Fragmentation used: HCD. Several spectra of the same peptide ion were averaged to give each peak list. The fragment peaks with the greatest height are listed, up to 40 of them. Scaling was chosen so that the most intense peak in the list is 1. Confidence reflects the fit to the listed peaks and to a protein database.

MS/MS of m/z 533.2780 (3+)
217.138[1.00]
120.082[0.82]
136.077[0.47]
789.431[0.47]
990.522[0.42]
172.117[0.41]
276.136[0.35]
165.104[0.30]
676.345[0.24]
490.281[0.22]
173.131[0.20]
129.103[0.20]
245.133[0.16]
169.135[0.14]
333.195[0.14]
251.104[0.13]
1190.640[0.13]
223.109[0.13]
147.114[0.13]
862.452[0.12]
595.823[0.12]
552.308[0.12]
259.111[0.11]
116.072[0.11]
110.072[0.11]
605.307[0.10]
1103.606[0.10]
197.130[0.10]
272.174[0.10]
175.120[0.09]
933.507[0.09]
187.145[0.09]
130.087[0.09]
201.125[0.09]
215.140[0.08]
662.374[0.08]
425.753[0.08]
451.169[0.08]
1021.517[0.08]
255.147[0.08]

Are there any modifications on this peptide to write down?
Nope.

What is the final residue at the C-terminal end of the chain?
Lysine, written K.

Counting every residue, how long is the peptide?
The peptide has 13 residues.

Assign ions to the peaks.
- 120.08: imm F
- 129.10: y1-H2O
- 130.09: y1-NH3
- 136.08: imm Y
- 147.11: y1
- 173.13: int. SI-CO
- 201.13: int. SI
- 217.14: a2
- 223.11: y3-NH3^2+
- 245.13: b2
- 251.10: int. YS
- 276.14: int. GAF
- 333.20: y2
- 552.31: y9^2+
- 595.82: y10^2+
- 933.51: y7
- 990.52: y8
- 1103.61: y9
- 1190.64: y10

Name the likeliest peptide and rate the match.
  MIYSIGAFRPEWK (near certain, 99%)

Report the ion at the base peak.
For m/z 217.138, the assignment is a2: the first 2 residues (MI), charge 1+, minus CO.